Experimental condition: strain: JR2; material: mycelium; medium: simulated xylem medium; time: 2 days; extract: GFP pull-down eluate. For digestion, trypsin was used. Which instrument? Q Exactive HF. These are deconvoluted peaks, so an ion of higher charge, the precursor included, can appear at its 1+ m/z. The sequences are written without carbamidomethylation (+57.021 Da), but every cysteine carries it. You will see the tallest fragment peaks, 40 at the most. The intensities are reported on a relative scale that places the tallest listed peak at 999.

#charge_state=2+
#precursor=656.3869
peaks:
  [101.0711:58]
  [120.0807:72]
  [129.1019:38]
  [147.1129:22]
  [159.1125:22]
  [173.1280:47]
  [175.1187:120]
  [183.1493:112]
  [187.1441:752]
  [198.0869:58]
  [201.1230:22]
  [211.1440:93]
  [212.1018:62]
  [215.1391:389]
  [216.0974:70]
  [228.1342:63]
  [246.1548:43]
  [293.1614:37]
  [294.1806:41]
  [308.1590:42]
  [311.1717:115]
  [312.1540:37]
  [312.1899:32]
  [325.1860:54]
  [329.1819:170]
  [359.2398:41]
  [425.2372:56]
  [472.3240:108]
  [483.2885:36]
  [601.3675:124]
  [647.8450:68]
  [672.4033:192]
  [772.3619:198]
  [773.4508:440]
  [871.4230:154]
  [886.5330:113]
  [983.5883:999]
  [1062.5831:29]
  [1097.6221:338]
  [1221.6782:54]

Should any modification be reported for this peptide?
The answer is no.

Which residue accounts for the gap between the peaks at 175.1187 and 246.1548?
The residue matching the gap of 71.0361 is alanine (A), residue mass 71.0371.

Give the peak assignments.
175.1187 is y1; 246.1548 is y2; 359.2398 is y3; 472.3240 is y4; 601.3675 is y5; 672.4033 is y6; 773.4508 is y7; 886.5330 is y8; 983.5883 is y9; 1097.6221 is y10; 215.1391 is b2; 329.1819 is b3; 483.2885 is y9-H2O^2; 311.1717 is b3-H2O; 312.1540 is b3-NH3; 187.1441 is a2; 183.1493 is int(PL-CO); 211.1440 is int(PL); 212.1018 is int(NP); 228.1342 is int(LN); 294.1806 is int(PLT-H2O); 312.1899 is int(PLT); 325.1860 is int(LNP)

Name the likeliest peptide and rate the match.
TLNPLTAEIIAR [firm, 99%]

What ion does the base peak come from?
m/z 983.5883 represents y9, namely the last 9 residues (PLTAEIIAR), charge 1+.

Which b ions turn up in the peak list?
b2 and b3.

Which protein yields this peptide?
Eukaryotic translation initiation factor 2 subunit gamma (BJF96_g4736, A0A2J8CYL5), residues 68 to 79.

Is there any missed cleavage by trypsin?
Zero.